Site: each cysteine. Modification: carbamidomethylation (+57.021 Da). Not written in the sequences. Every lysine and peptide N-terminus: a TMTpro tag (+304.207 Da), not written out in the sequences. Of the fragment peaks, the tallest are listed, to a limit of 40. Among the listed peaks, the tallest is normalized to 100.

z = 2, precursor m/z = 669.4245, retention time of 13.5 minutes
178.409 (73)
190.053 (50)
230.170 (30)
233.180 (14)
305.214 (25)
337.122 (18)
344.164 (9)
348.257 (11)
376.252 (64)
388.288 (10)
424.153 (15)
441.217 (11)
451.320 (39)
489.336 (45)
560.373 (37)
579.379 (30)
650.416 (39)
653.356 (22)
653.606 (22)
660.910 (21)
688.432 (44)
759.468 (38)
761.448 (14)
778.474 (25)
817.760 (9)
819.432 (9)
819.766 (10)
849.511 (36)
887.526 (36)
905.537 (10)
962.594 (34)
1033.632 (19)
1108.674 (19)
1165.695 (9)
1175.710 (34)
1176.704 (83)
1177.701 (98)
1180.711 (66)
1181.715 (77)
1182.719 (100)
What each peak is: 451.32 y1, 579.38 y2, 650.42 y3, 778.47 y4, 849.51 y5, 962.59 y6, 376.25 b1, 489.34 b2, 560.37 b3, 688.43 b4, 759.47 b5, 887.53 b6, 761.45 y4-NH3, 348.26 a1, 660.91 precursor-NH3 2+, 305.21 tag ion
Assignment: ALAQAQK
ID confidence: toss-up, 40%
Alternative assignments: AALQAQK (long shot, 30%)
These differ by one swap of neighbours.

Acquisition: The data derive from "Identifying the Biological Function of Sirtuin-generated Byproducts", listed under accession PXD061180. In terms of species, the sample is from Homo sapiens. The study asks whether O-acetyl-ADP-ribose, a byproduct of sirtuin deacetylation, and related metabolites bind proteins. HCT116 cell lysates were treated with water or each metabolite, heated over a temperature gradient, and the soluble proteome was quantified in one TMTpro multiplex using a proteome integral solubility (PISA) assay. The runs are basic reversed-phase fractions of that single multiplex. Sample details: strain: HCT116; material: cell lysate; extract: soluble fraction after 48-58 °C heat gradient; multiplexed treatments: water control, O-acetyl-ADP-ribose, ADP-ribose, nicotinamide, NAD, AMP (1 mM each). Peptides were generated by digestion with trypsin. Fragment spectra were generated by HCD and measured on Orbitrap Fusion Lumos.